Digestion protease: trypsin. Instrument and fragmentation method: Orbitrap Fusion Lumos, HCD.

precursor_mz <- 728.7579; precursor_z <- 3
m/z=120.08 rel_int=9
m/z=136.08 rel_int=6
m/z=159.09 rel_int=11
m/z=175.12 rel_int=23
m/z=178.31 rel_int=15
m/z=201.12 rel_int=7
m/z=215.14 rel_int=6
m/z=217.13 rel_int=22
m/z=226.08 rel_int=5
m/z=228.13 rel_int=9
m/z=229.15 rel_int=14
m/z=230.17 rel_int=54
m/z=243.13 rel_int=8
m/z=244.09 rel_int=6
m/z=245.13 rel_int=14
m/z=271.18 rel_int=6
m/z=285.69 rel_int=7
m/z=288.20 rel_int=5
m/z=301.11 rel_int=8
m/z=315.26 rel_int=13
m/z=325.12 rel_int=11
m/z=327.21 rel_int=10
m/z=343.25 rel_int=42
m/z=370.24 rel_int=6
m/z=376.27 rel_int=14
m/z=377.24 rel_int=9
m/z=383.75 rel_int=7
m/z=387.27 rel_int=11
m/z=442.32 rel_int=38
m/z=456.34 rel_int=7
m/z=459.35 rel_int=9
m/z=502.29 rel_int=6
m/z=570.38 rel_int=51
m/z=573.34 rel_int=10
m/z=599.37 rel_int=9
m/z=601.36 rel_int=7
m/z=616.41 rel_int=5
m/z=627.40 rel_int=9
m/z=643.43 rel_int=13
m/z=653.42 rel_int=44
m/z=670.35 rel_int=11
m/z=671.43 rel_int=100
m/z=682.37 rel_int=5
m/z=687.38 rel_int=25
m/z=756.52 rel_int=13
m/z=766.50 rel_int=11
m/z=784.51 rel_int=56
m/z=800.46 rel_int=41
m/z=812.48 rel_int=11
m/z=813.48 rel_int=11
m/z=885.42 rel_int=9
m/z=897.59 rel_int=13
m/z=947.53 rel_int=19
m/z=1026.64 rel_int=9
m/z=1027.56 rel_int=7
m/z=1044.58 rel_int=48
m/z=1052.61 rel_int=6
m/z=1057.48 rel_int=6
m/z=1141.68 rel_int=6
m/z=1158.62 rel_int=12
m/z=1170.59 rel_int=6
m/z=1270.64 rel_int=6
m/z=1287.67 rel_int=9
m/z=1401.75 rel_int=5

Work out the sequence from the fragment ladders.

The 3+ precursor ion, m/z 728.7579, has neutral mass 2183.252 Da.

Reading from the C-terminal end, the y series starts at water plus a proton (19.018):
y1 175.12: +156.10 = R
y2 288.20: +113.08 = L/I
y3 387.27: +99.07 = V
y 573.34: +186.07 = a gap that fits W, or A + D, or E + G (order open)
y 687.38: +114.04 = N
y 800.46: +113.08 = L/I
y 947.53: +147.07 = F
y 1044.58: +97.05 = P
y 1158.62: +114.04 = N
y 1287.67: +129.05 = E
Spacing between the final y ion and MH+: 896.59 = an unassigned stretch

Stepping through the b ions from the N-terminus, beginning from a proton (1.007):
b1 343.25: +342.24 = L/I with the terminal +229.16
b2 442.32: +99.07 = V
b3 570.38: +128.06 = Q
b4 671.43: +101.05 = T
b5 784.51: +113.08 = L/I
b6 897.59: +113.08 = L/I
b7 1026.64: +129.05 = E

That gives (tmt)-LVQTLLENPFLN<186.07>VLR; these steps do not settle the rest. L is written for L/I.

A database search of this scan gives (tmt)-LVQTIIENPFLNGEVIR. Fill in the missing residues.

186.07 Da is GE, whose residues add up to 186.064.
Total: 2183.252 Da calculated, 2183.252 Da from the precursor.

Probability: 99%
Annotation: 175.12 y(1); 288.20 y(2); 387.27 y(3); 573.34 y(5); 687.38 y(6); 800.46 y(7); 947.53 y(8); 1044.58 y(9); 1158.62 y(10); 1287.67 y(11); 343.25 b(1); 442.32 b(2); 570.38 b(3); 671.43 b(4); 784.51 b(5); 897.59 b(6); 1026.64 b(7); 271.18 y(2)-NH3; 370.24 y(3)-NH3; 670.35 y(6)-NH3; 1027.56 y(9)-NH3; 1270.64 y(11)-NH3; 653.42 b(4)-H2O; 766.50 b(5)-H2O; 315.26 a(1); 643.43 a(4); 756.52 a(5); 215.14 int(TI); 217.13 int(PF-CO); 226.08 int(EN-H2O); 228.13 int(VQ); 243.13 int(IE); 244.09 int(EN); 245.13 int(PF); 301.11 int(NGE); 120.08 imm(F); 230.17 tag ion